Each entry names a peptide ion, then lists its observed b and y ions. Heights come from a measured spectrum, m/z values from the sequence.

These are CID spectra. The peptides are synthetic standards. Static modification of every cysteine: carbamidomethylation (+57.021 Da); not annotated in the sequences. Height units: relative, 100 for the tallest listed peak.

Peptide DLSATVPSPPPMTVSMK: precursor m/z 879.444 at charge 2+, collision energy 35
278.1533|1 [y(2)]
316.1503|1 [b(3)]
365.1853|1 [y(3)]
387.1874|1 [b(4)]
464.2537|1 [y(4)]
488.2351|2 [b(5)]
494.2537|1 [y(9)(2+)]
565.3014|1 [y(5)]
586.2961|1 [y(11)(2+)]
587.3035|13 [b(6)]
635.8303|1 [y(12)(2+)]
684.3563|1 [b(7)]
686.3542|1 [y(13)(2+)]
696.3419|1 [y(6)]
721.8727|1 [y(14)(2+)]
765.3887|2 [y(15)(2+)]
771.3883|1 [b(8)]
793.3947|1 [y(7)]
821.9308|1 [y(16)(2+)]
868.4411|1 [b(9)]
890.4474|1 [y(8)]
965.4938|1 [b(10)]
987.5002|5 [y(9)]
1062.5466|1 [b(11)]
1074.5322|1 [y(10)]
1171.5850|100 [y(11)]
1193.5870|1 [b(12)]
1270.6534|3 [y(12)]
1294.6348|1 [b(13)]
1371.7010|1 [y(13)]
1393.7031|1 [b(14)]
1442.7382|1 [y(14)]
1480.7352|1 [b(15)]
1611.7756|1 [b(16)]

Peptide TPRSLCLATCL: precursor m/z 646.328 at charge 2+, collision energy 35
199.1077|1 [b(2)]
292.1326|51 [y(2)]
355.2088|6 [b(3)]
358.1814|1 [b(6)(2+)]
393.1802|50 [y(3)]
414.7234|1 [b(7)(2+)]
442.2408|1 [b(4)]
450.2420|6 [b(8)(2+)]
464.2173|18 [y(4)]
500.7658|11 [b(9)(2+)]
547.2783|1 [y(9)(2+)]
555.3250|18 [b(5)]
577.3014|14 [y(5)]
580.7812|65 [b(10)(2+)]
595.8046|3 [y(10)(2+)]
715.3556|18 [b(6)]
737.3320|11 [y(6)]
828.4396|49 [b(7)]
850.4161|1 [y(7)]
899.4767|100 [b(8)]
937.4482|6 [y(8)]
1000.5244|78 [b(9)]
1093.5493|1 [y(9)]
1160.5551|2 [b(10)]
1190.6021|1 [y(10)]

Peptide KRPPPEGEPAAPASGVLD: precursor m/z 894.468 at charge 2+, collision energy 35
285.2033|10 [b(2)]
346.1973|1 [y(3)]
382.2561|1 [b(3)]
403.2187|1 [y(4)]
479.3089|1 [b(4)]
490.2508|2 [y(5)]
494.7642|1 [b(9)(2+)]
530.2827|1 [b(10)(2+)]
561.2878|1 [y(6)]
565.8013|1 [b(11)(2+)]
576.3616|1 [b(5)]
614.3276|1 [b(12)(2+)]
649.8462|3 [b(13)(2+)]
658.3406|31 [y(7)]
693.3622|8 [b(14)(2+)]
705.4042|11 [b(6)]
721.8730|11 [b(15)(2+)]
729.3777|7 [y(8)]
762.4257|21 [b(7)]
771.4072|51 [b(16)(2+)]
800.4149|1 [y(9)]
827.9492|100 [b(17)(2+)]
830.4205|9 [y(17)(2+)]
891.4683|1 [b(8)]
897.4677|3 [y(10)]
988.5211|1 [b(9)]
1026.5103|1 [y(11)]
1059.5582|12 [b(10)]
1083.5317|5 [y(12)]
1130.5953|61 [b(11)]
1212.5742|1 [y(13)]
1227.6481|1 [b(12)]
1298.6852|7 [b(13)]
1309.6271|1 [y(14)]
1385.7172|2 [b(14)]
1406.6798|1 [y(15)]
1442.7386|1 [b(15)]
1503.7325|49 [y(16)]
1541.8070|1 [b(16)]
1659.8336|1 [y(17)]

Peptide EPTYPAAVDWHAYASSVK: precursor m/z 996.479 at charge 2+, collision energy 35
328.1503|1 [b(3)]
333.2133|3 [y(3)]
420.2453|5 [y(4)]
491.2137|16 [b(4)]
491.2824|16 [y(5)]
582.2776|2 [y(10)(2+)]
588.2664|1 [b(5)]
654.3457|9 [y(6)]
659.3035|1 [b(6)]
667.3304|4 [y(12)(2+)]
669.8093|3 [b(12)(2+)]
702.8489|2 [y(13)(2+)]
725.3828|14 [y(7)]
730.3406|4 [b(7)]
751.3409|100 [b(13)(2+)]
751.3754|100 [y(14)(2+)]
829.4091|6 [b(8)]
830.3755|4 [b(15)(2+)]
832.9070|14 [y(15)(2+)]
862.4418|18 [y(8)]
883.4308|34 [y(16)(2+)]
923.4258|4 [b(17)(2+)]
944.4360|9 [b(9)]
1048.5210|39 [y(9)]
1130.5153|1 [b(10)]
1163.5480|39 [y(10)]
1262.6165|30 [y(11)]
1267.5742|2 [b(11)]
1333.6536|21 [y(12)]
1338.6113|5 [b(12)]
1404.6907|7 [y(13)]
1501.6747|70 [b(13)]
1501.7434|70 [y(14)]
1572.7118|1 [b(14)]
1659.7438|1 [b(15)]
1664.8068|1 [y(15)]
1746.7759|1 [b(16)]
1765.8544|1 [y(16)]
1845.8442|1 [b(17)]

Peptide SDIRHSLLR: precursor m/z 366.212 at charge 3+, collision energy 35
144.6051|1 [y(2)(2+)]
175.1190|13 [y(1)]
201.1472|9 [y(3)(2+)]
203.0663|16 [b(2)]
236.6293|2 [b(4)(2+)]
244.6632|11 [y(4)(2+)]
288.2030|46 [y(2)]
305.1588|42 [b(5)(2+)]
313.1927|10 [y(5)(2+)]
316.1503|2 [b(3)]
348.6748|26 [b(6)(2+)]
391.2432|28 [y(6)(2+)]
401.2871|23 [y(3)]
405.2169|5 [b(7)(2+)]
447.7852|100 [y(7)(2+)]
461.7589|3 [b(8)(2+)]
472.2514|8 [b(4)]
488.3191|58 [y(4)]
505.2987|40 [y(8)(2+)]
609.3104|11 [b(5)]
625.3780|2 [y(5)]
696.3423|1 [b(6)]

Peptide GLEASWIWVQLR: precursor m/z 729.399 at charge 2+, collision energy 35
288.2030|13 [y(2)]
300.1554|3 [b(3)]
371.1925|8 [b(4)]
416.2616|48 [y(3)]
458.2245|12 [b(5)]
515.3300|49 [y(4)]
579.8246|1 [y(9)(2+)]
644.3038|40 [b(6)]
644.3458|40 [y(10)(2+)]
700.8879|5 [y(11)(2+)]
701.4093|100 [y(5)]
757.3879|41 [b(7)]
814.4934|58 [y(6)]
943.4672|36 [b(8)]
1000.5727|31 [y(7)]
1042.5356|40 [b(9)]
1087.6047|24 [y(8)]
1158.6418|9 [y(9)]
1170.5942|15 [b(10)]
1283.6783|20 [b(11)]
1287.6844|1 [y(10)]

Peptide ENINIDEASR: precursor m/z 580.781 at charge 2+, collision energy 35
175.1190|7 [y(1)]
244.0928|13 [b(2)]
262.1510|21 [y(2)]
333.1881|54 [y(3)]
345.6745|1 [y(6)(2+)]
357.1768|10 [b(3)]
459.2380|14 [y(8)(2+)]
462.2307|100 [y(4)]
471.2198|6 [b(4)]
516.2595|4 [y(9)(2+)]
577.2576|13 [y(5)]
584.3038|1 [b(5)]
690.3417|46 [y(6)]
699.3308|4 [b(6)]
804.3846|88 [y(7)]
828.3734|3 [b(7)]
899.4105|3 [b(8)]
917.4687|20 [y(8)]
986.4425|2 [b(9)]
1031.5116|2 [y(9)]

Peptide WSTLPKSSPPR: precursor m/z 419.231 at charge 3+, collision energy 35
175.1190|4 [y(1)]
185.1159|5 [y(3)(2+)]
272.1479|6 [y(5)(2+)]
272.1717|6 [y(2)]
274.1186|13 [b(2)]
336.1954|5 [y(6)(2+)]
357.2027|8 [b(6)(2+)]
369.2245|26 [y(3)]
375.1663|3 [b(3)]
384.7218|46 [y(7)(2+)]
441.2638|12 [y(8)(2+)]
444.2347|4 [b(8)(2+)]
456.2565|5 [y(4)]
488.2504|2 [b(4)]
491.7876|100 [y(9)(2+)]
535.3036|90 [y(10)(2+)]
541.2875|2 [b(10)(2+)]
543.2885|14 [y(5)]
585.3031|1 [b(5)]
671.3835|1 [y(6)]
713.3981|2 [b(6)]
768.4363|1 [y(7)]

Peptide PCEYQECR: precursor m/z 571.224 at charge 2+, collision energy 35
175.1190|3 [y(1)]
258.0907|34 [b(2)]
335.1496|43 [y(2)]
378.1607|1 [y(5)(2+)]
387.1333|29 [b(3)]
442.6820|1 [y(6)(2+)]
464.1922|25 [y(3)]
522.6973|38 [y(7)(2+)]
550.1966|20 [b(4)]
592.2508|29 [y(4)]
678.2552|8 [b(5)]
755.3141|63 [y(5)]
807.2978|19 [b(6)]
884.3567|100 [y(6)]
967.3284|4 [b(7)]
1044.3873|38 [y(7)]

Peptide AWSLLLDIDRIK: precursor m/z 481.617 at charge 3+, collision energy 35
147.1128|1 [y(1)]
208.6526|2 [y(3)(2+)]
258.1237|26 [b(2)]
260.1969|1 [y(2)]
266.1661|1 [y(4)(2+)]
322.7081|3 [y(5)(2+)]
345.1557|2 [b(3)]
380.2216|2 [y(6)(2+)]
416.2980|2 [y(3)]
436.7636|32 [y(7)(2+)]
458.2398|5 [b(4)]
493.3057|5 [y(8)(2+)]
531.3250|1 [y(4)]
549.8477|10 [y(9)(2+)]
571.3239|1 [b(5)]
593.3637|100 [y(10)(2+)]
644.4090|1 [y(5)]
648.8691|13 [b(11)(2+)]
684.4079|1 [b(6)]
686.4034|10 [y(11)(2+)]
759.4359|1 [y(6)]
799.4349|1 [b(7)]
872.5200|1 [y(7)]
912.5189|1 [b(8)]
1027.5459|1 [b(9)]
1098.6881|1 [y(9)]
1185.7201|1 [y(10)]

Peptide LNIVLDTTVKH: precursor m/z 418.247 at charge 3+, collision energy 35
156.0768|2 [y(1)]
192.1237|1 [y(3)(2+)]
228.1343|20 [b(2)]
242.6475|1 [y(4)(2+)]
284.1717|1 [y(2)]
293.1714|8 [y(5)(2+)]
341.2183|5 [b(3)]
350.6848|3 [y(6)(2+)]
383.2401|1 [y(3)]
407.2269|23 [y(7)(2+)]
440.2867|1 [b(4)]
456.7611|54 [y(8)(2+)]
484.2878|1 [y(4)]
513.3031|100 [y(9)(2+)]
549.3319|1 [b(10)(2+)]
553.3708|2 [b(5)]
570.3246|22 [y(10)(2+)]
585.3355|2 [y(5)]
668.3978|1 [b(6)]
700.3624|2 [y(6)]
769.4454|1 [b(7)]
813.4465|2 [y(7)]
870.4931|1 [b(8)]
912.5149|1 [y(8)]
969.5615|1 [b(9)]
1025.5990|1 [y(9)]

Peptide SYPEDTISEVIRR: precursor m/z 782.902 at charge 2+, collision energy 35
251.1026|1 [b(2)]
331.2201|2 [y(2)]
348.1554|1 [b(3)]
380.2272|3 [y(6)(2+)]
436.7693|3 [y(7)(2+)]
444.3041|3 [y(3)]
477.1980|1 [b(4)]
487.2931|100 [y(8)(2+)]
543.3726|10 [y(4)]
544.8066|31 [y(9)(2+)]
592.2249|2 [b(5)]
609.3279|3 [y(10)(2+)]
657.8542|79 [y(11)(2+)]
672.4152|4 [y(5)]
693.2726|3 [b(6)]
695.8461|2 [b(12)(2+)]
739.3859|17 [y(12)(2+)]
759.4471|12 [y(6)]
806.3567|1 [b(7)]
872.5312|5 [y(7)]
893.3887|1 [b(8)]
973.5789|7 [y(8)]
1022.4313|1 [b(9)]
1088.6058|2 [y(9)]
1121.4998|1 [b(10)]
1217.6484|1 [y(10)]
1234.5837|1 [b(11)]
1314.7012|2 [y(11)]
1390.6849|15 [b(12)]